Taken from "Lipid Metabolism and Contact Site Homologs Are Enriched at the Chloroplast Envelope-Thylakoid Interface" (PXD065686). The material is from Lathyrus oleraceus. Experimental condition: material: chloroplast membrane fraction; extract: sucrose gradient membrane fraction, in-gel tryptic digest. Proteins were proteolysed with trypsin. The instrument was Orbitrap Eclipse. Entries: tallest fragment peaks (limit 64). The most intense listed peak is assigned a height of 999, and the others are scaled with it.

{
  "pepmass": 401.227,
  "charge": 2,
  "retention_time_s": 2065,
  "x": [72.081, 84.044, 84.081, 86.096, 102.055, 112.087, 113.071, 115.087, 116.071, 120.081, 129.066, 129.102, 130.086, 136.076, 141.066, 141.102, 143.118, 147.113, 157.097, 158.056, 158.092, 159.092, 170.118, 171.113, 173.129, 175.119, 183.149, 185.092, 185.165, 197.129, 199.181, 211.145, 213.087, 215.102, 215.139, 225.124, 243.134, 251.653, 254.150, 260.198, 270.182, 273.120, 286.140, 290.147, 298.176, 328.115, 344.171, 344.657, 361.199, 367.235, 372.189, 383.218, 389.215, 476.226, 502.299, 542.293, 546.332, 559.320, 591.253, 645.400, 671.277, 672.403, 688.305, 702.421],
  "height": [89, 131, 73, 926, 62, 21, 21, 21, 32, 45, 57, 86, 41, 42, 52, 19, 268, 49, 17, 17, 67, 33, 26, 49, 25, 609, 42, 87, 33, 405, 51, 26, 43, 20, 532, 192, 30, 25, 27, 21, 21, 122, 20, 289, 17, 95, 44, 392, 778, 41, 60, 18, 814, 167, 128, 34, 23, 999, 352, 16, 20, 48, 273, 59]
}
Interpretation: ELGLVDR (0.99)
Molecular formula: C34H60N10O12
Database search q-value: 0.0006
Precursor neutral mass: 800.439 Da
Assignments:
* 559.320 = y5
* 86.096 = immonium L/I
* 389.215 = y3
* 175.119 = y1
* 215.139 = a2
* 290.147 = y2
* 143.118 = internal LG-28
* 225.124 = b2-18
* 84.044 = immonium E-18
* 502.299 = y4
* 273.120 = y2-17
* 72.081 = immonium V
* 158.092 = y1-17
* 102.055 = a1
* 372.189 = y3-17
* 171.113 = internal LG
* 672.403 = y6
* 542.293 = y5-17
* 243.134 = b2
* 251.653 = y4^2+
* 112.087 = immonium R-17
* 270.182 = internal GLV
* 215.102 = internal VD